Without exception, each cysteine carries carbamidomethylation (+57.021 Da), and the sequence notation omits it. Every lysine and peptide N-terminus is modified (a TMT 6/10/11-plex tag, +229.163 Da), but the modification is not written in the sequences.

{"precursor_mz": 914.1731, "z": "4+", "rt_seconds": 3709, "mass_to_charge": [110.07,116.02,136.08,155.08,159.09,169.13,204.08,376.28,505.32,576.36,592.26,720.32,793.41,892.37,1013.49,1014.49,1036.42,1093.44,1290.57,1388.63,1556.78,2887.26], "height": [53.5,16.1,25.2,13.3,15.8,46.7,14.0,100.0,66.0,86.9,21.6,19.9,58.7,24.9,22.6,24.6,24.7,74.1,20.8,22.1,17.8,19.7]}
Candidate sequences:
  DSCQGDSGGPVVCNGELHGIVSWGYGCAEK | 90%
Elemental formula: C148[13C]8H239N41[15N]2O52S3
Calculated monoisotopic mass: 3652.6750 Da
Precursor error: -3.2 ppm
Bonds covered: 11 of 29
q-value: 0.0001
Species: Danio rerio
Precursor neutral mass: 3652.663 Da
Order not shown by the fragments: D1-C3, G5-D6, S7-G8, P10-V12, C13-W23, G24-Y25, G26-C27
Peaks accounted for: 110.07 -> Imm-H, 136.08 -> Imm-Y, 155.08 -> int GP, 159.09 -> Imm-W, 376.28 -> y1, 505.32 -> y2, 576.36 -> y3, 592.26 -> b3, 720.32 -> b4, 793.41 -> y5, 892.37 -> b6, 1013.49 -> y7, 1014.49 -> y7 iso1, 1036.42 -> b8, 1093.44 -> b9, 1388.63 -> b12

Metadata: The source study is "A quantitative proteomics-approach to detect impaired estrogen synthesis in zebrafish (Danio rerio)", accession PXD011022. This one is from Danio rerio. The sample: material: liver; time: 21 days exposure. Protease used: trypsin. The instrument in this experiment was Q Exactive.